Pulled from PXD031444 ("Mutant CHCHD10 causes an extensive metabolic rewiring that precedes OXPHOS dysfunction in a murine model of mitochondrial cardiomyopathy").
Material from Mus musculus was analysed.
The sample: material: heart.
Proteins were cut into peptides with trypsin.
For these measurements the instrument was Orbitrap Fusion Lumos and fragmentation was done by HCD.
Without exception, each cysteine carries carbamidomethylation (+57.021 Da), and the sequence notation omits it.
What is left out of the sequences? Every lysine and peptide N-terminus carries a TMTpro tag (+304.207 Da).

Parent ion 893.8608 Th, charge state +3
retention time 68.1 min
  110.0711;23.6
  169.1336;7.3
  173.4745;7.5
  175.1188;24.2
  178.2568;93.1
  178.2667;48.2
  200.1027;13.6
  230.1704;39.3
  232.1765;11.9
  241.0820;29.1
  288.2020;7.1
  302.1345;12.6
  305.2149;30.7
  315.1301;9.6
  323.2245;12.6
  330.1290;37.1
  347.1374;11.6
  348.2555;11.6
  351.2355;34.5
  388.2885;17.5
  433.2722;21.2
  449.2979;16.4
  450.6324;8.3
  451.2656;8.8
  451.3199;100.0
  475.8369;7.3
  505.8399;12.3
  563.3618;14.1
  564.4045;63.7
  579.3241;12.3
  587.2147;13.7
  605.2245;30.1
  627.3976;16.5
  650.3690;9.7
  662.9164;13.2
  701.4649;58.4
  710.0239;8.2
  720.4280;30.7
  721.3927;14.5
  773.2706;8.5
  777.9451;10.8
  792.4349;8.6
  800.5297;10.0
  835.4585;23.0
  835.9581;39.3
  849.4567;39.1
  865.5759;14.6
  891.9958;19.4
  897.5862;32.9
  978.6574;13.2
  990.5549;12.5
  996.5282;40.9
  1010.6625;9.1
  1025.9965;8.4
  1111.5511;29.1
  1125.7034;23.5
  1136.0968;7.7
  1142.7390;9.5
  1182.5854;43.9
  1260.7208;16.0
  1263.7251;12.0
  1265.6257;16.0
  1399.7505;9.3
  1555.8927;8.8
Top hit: QKLFQADN(deam)DLPVHLK, 99%
Modifications: deamidation on N8
Monoisotopic mass: 2678.5577 Da
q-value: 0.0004
From protein: Cytochrome c oxidase subunit 7A1, mitochondrial (Cox7a1, P56392)
Protein positions: 30-44
Protein's organism: Mus musculus
Precursor neutral mass: 2678.561 Da
Order taken from the database: none
Peaks accounted for:
  110.0711;23.6 [imm(H)]
  169.1336;7.3 [?]
  173.4745;7.5 [?]
  175.1188;24.2 [?]
  178.2568;93.1 [?]
  178.2667;48.2 [?]
  200.1027;13.6 [?]
  230.1704;39.3 [?]
  232.1765;11.9 [?]
  241.0820;29.1 [?]
  288.2020;7.1 [?]
  302.1345;12.6 [?]
  305.2149;30.7 [tag ion]
  315.1301;9.6 [int QAD]
  323.2245;12.6 [?]
  330.1290;37.1 [?]
  347.1374;11.6 [?]
  348.2555;11.6 [?]
  351.2355;34.5 [y3 2+]
  388.2885;17.5 [?]
  433.2722;21.2 [b1]
  449.2979;16.4 [y5 2+]
  450.6324;8.3 [?]
  451.2656;8.8 [?]
  451.3199;100.0 [y1]
  475.8369;7.3 [?]
  505.8399;12.3 [y6 2+]
  563.3618;14.1 [b4 2+]
  564.4045;63.7 [y2]
  579.3241;12.3 [?]
  587.2147;13.7 [?]
  605.2245;30.1 [?]
  627.3976;16.5 [b5 2+]
  650.3690;9.7 [?]
  662.9164;13.2 [b6 2+]
  701.4649;58.4 [y3]
  710.0239;8.2 [?]
  720.4280;30.7 [b7 2+]
  721.3927;14.5 [?]
  773.2706;8.5 [?]
  777.9451;10.8 [b8 2+]
  792.4349;8.6 [?]
  800.5297;10.0 [y4]
  835.4585;23.0 [b9 2+]
  835.9581;39.3 [b9 2+ 13C]
  849.4567;39.1 [?]
  865.5759;14.6 [b2]
  891.9958;19.4 [b10 2+]
  897.5862;32.9 [y5]
  978.6574;13.2 [b3]
  990.5549;12.5 [?]
  996.5282;40.9 [?]
  1010.6625;9.1 [y6]
  1025.9965;8.4 [?]
  1111.5511;29.1 [?]
  1125.7034;23.5 [y7]
  1136.0968;7.7 [?]
  1142.7390;9.5 [?]
  1182.5854;43.9 [?]
  1260.7208;16.0 [?]
  1263.7251;12.0 [?]
  1265.6257;16.0 [?]
  1399.7505;9.3 [?]
  1555.8927;8.8 [?]